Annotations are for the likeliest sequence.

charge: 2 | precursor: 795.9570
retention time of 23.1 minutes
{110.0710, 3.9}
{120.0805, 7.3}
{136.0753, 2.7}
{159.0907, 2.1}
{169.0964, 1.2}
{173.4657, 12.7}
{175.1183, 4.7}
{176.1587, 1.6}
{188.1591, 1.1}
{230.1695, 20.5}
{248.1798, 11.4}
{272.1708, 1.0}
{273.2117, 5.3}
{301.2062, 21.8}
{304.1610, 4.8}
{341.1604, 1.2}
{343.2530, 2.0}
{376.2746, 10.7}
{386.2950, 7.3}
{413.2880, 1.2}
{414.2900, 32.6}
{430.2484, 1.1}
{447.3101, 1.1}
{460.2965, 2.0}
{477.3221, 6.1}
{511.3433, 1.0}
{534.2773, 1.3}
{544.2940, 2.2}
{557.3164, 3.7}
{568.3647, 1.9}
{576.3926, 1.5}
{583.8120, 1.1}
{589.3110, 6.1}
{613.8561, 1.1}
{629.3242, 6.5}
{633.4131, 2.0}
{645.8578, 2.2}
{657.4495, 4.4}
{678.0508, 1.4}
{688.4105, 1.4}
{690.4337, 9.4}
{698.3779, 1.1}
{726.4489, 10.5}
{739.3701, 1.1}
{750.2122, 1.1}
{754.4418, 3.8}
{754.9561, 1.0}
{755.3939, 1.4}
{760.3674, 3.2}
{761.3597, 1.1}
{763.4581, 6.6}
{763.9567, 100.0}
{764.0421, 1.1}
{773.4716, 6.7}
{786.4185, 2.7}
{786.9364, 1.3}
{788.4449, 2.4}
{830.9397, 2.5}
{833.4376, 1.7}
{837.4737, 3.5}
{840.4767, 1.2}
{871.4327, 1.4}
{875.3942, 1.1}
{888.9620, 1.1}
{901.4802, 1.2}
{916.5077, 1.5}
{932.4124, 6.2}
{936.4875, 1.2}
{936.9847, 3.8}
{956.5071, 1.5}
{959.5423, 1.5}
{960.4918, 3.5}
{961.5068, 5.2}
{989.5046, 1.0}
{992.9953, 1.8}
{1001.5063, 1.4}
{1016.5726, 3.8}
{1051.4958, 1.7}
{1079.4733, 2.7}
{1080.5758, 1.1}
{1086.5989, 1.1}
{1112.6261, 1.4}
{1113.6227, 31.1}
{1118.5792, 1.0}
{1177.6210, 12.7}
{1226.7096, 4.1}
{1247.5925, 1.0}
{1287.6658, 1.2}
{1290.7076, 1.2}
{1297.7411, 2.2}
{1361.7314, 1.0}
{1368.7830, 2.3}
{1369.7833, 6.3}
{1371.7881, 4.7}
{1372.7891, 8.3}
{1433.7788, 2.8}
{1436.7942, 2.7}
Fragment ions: y_1 at 376.2746, y_2 at 477.3221, y_3 at 576.3926, y_4 at 633.4131, y_5 at 690.4337, y_6 at 837.4737, y_8 at 1080.5758, y_9 at 1177.6210, y_9++ at 589.3110, y_10 at 1290.7076, y_10++ at 645.8578, b_1 at 301.2062, b_2 at 414.2900, b_3 at 511.3433, b_4 at 568.3647, b_5 at 754.4418, b_6 at 901.4802, y_2-NH3 at 460.2965, y_6-CH4SO at 773.4716, y_8-CH4SO at 1016.5726, y_9-CH4SO at 1113.6227, y_9-CH4SO++ at 557.3164, y_10-CH4SO at 1226.7096, y_10-CH4SO++ at 613.8561, a_1 at 273.2117, a_2 at 386.2950, a_5 at 726.4489, precursor-CH4SO++ at 763.9567, int PGW at 341.1604, immonium W at 159.0907, cleaved tag at 230.1695
Hits:
1. (tmt)-ALPGWM(ox)GGVTK(tmt) (confident)
Elemental formula: C67[13C]8H121N15[15N]2O18S
Calculated mass: 1589.9005 Da
Share of listed intensity explained: 64%
Bonds covered: 10 of 10
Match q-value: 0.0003
Measured neutral mass: 1589.899 Da

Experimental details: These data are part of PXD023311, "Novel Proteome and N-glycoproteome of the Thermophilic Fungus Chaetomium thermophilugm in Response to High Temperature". Source species: Thermochaetoides thermophila. The sample: strain: CGMCC 3.17990; material: mycelium; medium: CCM medium; time: 3 days growth; temperature: 30, 50 and 55 °C mixed in one TMT set; fraction: 7. Enzyme used for proteolysis: trypsin. Which instrument and fragmentation? Q Exactive Plus and HCD.